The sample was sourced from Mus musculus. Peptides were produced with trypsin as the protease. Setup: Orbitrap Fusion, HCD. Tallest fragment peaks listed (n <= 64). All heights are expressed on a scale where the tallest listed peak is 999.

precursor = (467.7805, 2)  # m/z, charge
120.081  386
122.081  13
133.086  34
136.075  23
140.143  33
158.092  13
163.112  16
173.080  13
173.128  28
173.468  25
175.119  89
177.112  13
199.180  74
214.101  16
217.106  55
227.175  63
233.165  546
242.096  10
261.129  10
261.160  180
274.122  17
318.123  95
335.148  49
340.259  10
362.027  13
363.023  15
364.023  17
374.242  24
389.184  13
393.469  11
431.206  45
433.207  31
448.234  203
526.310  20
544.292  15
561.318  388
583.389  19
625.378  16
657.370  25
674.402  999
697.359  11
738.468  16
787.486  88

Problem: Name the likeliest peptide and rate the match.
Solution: FIILLC(cam)R [very strong]

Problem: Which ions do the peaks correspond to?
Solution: 120.081 immonium F; 158.092 y1-NH3+; 175.119 y1+; 199.180 int II-CO; 227.175 int II; 233.165 a2+; 261.160 b2+; 274.122 int LC(cam); 318.123 y2-NH3+; 335.148 y2+; 340.259 int IIL; 374.242 b3+; 431.206 y3-NH3+; 448.234 y3+; 544.292 y4-NH3+; 561.318 y4+; 657.370 y5-NH3+; 674.402 y5+; 787.486 y6+

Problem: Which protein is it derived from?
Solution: Protein transport protein Sec16A (Sec16a, E9QAT4), residues 1555 to 1561.

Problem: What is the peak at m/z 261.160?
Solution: The peak at m/z 261.160 is b2+: the first 2 residues (FI), charge 1+.